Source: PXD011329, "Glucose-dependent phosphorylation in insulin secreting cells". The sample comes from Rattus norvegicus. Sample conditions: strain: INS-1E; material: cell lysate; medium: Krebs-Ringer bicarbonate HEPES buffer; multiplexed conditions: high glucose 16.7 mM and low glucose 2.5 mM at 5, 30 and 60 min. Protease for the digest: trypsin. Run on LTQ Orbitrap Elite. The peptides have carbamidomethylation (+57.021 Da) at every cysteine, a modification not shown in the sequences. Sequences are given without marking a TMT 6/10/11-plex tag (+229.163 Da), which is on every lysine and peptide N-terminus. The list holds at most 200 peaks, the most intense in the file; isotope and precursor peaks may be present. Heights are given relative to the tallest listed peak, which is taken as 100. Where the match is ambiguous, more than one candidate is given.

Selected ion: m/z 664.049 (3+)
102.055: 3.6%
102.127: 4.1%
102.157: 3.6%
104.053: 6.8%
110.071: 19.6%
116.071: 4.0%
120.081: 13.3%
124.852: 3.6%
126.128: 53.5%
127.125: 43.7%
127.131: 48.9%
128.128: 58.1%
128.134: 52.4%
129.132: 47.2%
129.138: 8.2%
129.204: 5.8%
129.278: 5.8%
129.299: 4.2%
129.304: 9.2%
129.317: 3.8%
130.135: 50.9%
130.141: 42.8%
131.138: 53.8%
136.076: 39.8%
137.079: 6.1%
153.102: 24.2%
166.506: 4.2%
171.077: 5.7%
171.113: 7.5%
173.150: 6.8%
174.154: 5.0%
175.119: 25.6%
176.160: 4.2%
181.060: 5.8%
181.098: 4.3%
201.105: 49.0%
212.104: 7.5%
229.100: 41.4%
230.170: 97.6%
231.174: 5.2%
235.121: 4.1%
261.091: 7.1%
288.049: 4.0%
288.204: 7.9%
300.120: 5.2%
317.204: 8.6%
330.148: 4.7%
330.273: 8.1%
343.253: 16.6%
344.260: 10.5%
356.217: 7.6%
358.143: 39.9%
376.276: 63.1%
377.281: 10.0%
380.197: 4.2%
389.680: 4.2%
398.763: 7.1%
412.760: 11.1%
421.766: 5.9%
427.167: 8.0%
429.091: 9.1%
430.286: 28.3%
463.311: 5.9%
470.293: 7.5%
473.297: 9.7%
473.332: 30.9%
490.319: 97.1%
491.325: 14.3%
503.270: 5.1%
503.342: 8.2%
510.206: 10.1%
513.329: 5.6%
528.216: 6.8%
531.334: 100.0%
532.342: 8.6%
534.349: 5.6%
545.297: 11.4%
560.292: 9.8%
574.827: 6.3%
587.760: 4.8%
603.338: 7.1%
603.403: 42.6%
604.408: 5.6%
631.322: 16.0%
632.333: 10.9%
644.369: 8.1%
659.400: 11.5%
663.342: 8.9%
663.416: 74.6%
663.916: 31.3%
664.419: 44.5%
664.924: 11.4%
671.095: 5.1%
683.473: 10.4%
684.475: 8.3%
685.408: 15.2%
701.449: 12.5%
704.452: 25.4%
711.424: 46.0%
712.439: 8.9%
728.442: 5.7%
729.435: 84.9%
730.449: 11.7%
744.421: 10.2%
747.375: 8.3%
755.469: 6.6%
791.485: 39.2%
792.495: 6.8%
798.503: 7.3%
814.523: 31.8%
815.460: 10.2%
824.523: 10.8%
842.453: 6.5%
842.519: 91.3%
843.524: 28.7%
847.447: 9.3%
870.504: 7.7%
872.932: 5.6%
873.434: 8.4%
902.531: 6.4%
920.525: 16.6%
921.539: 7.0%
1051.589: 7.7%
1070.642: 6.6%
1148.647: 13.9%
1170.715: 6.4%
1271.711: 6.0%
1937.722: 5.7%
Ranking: {"SLTPTLPMESTLNK": "confident, 99%"}
Mods: only the fixed ones | Theoretical neutral mass: 1989.1222 Da | Backbone bonds with an ion: 11 of 13 | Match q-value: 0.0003 | Protein: Calpastatin (Cast, P27321) | Protein positions: 171-184 | Organism: Rattus norvegicus | Observed mass: 1989.125 Da | Order not fixed by the main ion series: P4-T5, P7-M8
Fragment annotation: {"531.334": "b3", "230.170": "tag ion", "490.319": "y2", "842.519": "b6", "729.435": "b5", "376.276": "y1", "128.128": "reporter", "131.138": "reporter", "126.128": "reporter", "128.134": "reporter", "130.135": "reporter", "201.105": "internal PM-28", "127.131": "reporter", "129.132": "reporter", "711.424": "b5-18", "127.125": "reporter", "130.141": "reporter", "603.403": "y3", "229.100": "internal PM", "358.143": "internal PME", "791.485": "y5", "814.523": "a6", "843.524": "b6 iso1", "430.286": "b2", "704.452": "y4", "920.525": "y6", "491.325": "y2 iso1", "377.281": "y1 iso1", "473.297": "y2-17", "317.204": "b1", "532.342": "b3 iso1", "129.138": "reporter", "503.342": "a3", "261.091": "internal ME", "104.053": "imm. M", "792.495": "y5 iso1", "604.408": "y3 iso1", "513.329": "b3-18", "231.174": "tag ion iso1", "102.055": "imm. E"}